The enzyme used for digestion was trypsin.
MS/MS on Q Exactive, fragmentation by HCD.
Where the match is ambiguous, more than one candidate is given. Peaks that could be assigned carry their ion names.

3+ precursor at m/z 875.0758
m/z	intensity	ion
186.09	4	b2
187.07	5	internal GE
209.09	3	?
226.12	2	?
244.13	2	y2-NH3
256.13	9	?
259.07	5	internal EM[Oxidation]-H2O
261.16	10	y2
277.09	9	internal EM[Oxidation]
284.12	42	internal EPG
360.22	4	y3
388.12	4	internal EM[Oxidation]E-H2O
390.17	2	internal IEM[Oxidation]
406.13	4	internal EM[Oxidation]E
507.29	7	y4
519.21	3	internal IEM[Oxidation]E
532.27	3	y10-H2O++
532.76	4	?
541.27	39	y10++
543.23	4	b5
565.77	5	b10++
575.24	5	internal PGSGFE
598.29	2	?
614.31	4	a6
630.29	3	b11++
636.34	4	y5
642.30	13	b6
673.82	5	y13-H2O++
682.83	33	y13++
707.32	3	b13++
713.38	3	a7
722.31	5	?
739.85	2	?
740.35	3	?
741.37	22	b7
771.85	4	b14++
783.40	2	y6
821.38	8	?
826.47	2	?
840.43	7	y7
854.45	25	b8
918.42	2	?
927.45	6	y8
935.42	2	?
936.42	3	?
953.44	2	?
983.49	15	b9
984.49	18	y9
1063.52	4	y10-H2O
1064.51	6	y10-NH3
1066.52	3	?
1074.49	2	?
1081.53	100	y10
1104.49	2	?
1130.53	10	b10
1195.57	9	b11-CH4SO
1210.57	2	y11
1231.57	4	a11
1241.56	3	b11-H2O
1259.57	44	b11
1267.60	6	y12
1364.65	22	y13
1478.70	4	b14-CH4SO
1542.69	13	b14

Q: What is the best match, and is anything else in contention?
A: GQYGHVVIEM[Oxidation]EPGEPGSGFEFVNK
Estimated confidence: 0.99

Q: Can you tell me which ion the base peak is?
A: Peak at m/z 1081.53, assigned y10: the last 10 residues (PGSGFEFVNK), charge 1+.